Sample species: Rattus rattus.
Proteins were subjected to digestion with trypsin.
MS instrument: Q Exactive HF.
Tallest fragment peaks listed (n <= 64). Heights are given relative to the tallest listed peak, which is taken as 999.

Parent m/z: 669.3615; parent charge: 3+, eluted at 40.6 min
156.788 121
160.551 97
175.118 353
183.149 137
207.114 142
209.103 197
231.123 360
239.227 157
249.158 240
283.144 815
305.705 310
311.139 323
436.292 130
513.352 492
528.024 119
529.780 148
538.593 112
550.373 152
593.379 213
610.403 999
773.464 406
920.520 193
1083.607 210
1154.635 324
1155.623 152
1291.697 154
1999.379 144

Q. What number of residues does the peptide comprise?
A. 15 residues.

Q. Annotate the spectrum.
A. 175.12 y(1), 513.35 y(4), 610.40 y(5), 305.71 y(5) 2+, 773.46 y(6), 1083.61 y(8), 1154.64 y(9), 1291.70 y(10), 311.14 b(2), 593.38 y(5)-NH3, 283.14 a(2), 209.10 internal-HA, 436.29 internal-PPLK

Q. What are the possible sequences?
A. YFLYKHAYFYPPLKR
Assignment confidence: 0.99
Competing matches: none

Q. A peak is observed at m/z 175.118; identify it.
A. m/z 175.118 is labelled y(1), which refers to the last residue (R), charge 1+.

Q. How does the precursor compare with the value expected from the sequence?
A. We calculate m/z 669.3611, so the error is +0.6 ppm.

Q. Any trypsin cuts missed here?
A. The chain stayed uncut after K5 and K14, which makes 2.